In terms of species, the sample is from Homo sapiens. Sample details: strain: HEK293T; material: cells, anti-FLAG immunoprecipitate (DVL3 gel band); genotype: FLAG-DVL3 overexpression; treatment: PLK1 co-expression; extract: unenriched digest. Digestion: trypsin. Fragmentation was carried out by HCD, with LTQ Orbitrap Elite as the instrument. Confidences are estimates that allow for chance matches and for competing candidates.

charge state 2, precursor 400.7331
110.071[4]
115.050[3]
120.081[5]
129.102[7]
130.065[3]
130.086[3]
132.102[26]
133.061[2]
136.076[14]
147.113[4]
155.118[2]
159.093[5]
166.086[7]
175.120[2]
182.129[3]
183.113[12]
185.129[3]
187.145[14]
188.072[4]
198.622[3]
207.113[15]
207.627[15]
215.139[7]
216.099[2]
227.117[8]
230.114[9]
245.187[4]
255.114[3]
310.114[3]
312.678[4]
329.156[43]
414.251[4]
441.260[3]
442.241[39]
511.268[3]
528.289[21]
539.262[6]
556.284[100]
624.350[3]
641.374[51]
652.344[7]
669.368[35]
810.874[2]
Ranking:
1. RGDINLL 0.45
2. RGDINIL 0.45
I/L variants: identical fragment masses.
Precursor neutral mass: 799.452 Da
What each peak is (top candidate):
110.071[4] "?"
115.050[3] "?"
120.081[5] "?"
129.102[7] "?"
130.065[3] "?"
130.086[3] "?"
132.102[26] "y1"
133.061[2] "?"
136.076[14] "?"
147.113[4] "?"
155.118[2] "?"
159.093[5] "?"
166.086[7] "?"
175.120[2] "?"
182.129[3] "?"
183.113[12] "?"
185.129[3] "?"
187.145[14] "?"
188.072[4] "?"
198.622[3] "?"
207.113[15] "?"
207.627[15] "?"
215.139[7] "?"
216.099[2] "?"
227.117[8] "?"
230.114[9] "?"
245.187[4] "y2"
255.114[3] "?"
310.114[3] "?"
312.678[4] "?"
329.156[43] "b3"
414.251[4] "?"
441.260[3] "?"
442.241[39] "b4"
511.268[3] "?"
528.289[21] "a5"
539.262[6] "b5-NH3"
556.284[100] "b5"
624.350[3] "?"
641.374[51] "a6"
652.344[7] "b6-NH3"
669.368[35] "b6"
810.874[2] "?"